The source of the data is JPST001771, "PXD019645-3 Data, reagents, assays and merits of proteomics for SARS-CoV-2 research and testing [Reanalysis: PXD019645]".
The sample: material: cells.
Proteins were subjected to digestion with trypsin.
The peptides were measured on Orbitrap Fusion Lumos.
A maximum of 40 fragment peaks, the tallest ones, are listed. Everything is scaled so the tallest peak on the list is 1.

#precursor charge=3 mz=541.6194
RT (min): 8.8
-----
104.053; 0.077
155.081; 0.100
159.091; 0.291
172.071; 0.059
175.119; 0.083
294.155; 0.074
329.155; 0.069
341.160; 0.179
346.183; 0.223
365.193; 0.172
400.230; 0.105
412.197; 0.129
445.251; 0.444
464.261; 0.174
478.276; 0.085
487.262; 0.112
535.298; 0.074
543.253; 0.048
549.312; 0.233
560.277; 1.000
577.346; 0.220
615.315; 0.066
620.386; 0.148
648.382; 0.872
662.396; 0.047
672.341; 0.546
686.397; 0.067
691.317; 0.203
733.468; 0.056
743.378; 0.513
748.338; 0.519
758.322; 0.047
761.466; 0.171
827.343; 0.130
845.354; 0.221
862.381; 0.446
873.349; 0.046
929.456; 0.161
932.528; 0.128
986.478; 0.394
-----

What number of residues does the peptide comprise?
It has 16 residues.

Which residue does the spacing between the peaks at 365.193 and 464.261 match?
Subtraction gives 99.068, which matches the residue mass of valine (V) (99.068).

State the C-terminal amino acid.
Arginine, R.

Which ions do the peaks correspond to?
560.277 is y5, 648.382 is b7, 748.338 is y7, 862.381 is y8, 445.251 is y4, 346.183 is y3, 845.354 is y8-NH3, 577.346 is b6, 691.317 is y6, 464.261 is b5, 365.193 is b4, 761.466 is b8, 620.386 is a7, 932.528 is b10, 175.119 is y1, 104.053 is M immonium, 294.155 is b3, 329.155 is y3-NH3, 172.071 is int. NG, 733.468 is a8, 543.253 is y5-NH3

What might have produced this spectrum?
VGHAVLAINGMDVNGR [high, 99%]